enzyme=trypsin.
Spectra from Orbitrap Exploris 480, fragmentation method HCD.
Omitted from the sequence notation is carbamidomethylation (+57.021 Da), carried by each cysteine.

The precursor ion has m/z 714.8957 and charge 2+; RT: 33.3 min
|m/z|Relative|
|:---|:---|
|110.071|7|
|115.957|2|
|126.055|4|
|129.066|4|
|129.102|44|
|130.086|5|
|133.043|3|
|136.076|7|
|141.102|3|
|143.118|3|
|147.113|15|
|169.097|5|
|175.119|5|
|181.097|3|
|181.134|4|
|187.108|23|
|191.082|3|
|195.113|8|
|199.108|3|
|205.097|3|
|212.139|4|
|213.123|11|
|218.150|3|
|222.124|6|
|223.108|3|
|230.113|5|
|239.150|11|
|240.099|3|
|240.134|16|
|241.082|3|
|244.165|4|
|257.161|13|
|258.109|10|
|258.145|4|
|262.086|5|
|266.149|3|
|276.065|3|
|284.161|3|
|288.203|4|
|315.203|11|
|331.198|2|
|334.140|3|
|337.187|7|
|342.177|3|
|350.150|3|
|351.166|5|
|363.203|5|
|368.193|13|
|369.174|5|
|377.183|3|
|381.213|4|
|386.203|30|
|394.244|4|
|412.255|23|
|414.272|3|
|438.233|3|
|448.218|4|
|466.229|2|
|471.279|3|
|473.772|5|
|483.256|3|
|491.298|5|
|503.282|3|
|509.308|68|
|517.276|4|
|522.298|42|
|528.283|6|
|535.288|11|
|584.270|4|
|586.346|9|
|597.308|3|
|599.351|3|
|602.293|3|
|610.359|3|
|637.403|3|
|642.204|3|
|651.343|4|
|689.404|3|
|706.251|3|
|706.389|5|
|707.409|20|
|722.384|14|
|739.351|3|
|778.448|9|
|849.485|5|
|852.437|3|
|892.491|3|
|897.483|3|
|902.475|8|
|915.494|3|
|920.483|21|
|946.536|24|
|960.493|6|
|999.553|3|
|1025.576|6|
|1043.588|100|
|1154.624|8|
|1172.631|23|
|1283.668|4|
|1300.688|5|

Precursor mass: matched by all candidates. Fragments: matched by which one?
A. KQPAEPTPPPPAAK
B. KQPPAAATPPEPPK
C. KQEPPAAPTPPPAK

Candidate C: KQEPPAAPTPPPAK. Matched b and y ion counts: 7 for A, 6 for B and 21 for C.

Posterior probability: 99%
Fragment matches: 1043.588 [y11], 509.308 [y5], 129.102 [y1-H2O], 522.298 [y11^2+], 386.203 [b3], 946.536 [y10], 412.255 [y4], 1172.631 [y12], 920.483 [b9], 707.409 [y7], 240.134 [b2-NH3], 147.113 [y1], 722.384 [b7], 368.193 [b3-H2O], 257.161 [b2], 535.288 [internal PPAAPT], 315.203 [y3], 239.150 [b2-H2O], 258.109 [internal QE], 778.448 [y8], 195.113 [internal PP], 1154.624 [y12-H2O], 902.475 [b9-H2O], 337.187 [internal PPAA], 1025.576 [y11-H2O], 849.485 [y9], 130.086 [y1-NH3], 706.389 [p-NH3^2+], 369.174 [b3-NH3], 169.097 [internal PA], 363.203 [internal PPPA], 230.113 [internal QE-CO], 1300.688 [y13], 473.772 [y10^2+], 651.343 [b6], 381.213 [y8-NH3^2+], 394.244 [y4-H2O], 1283.668 [y13-NH3], 483.256 [b4], 266.149 [internal PPA], 199.108 [internal PT], 438.233 [internal PAAPT], 240.099 [internal QE-H2O], 892.491 [a9], 689.404 [y7-H2O], 141.102 [internal PA-CO], 218.150 [y2], 181.097 [internal PT-H2O], 610.359 [y6], 466.229 [b4-NH3]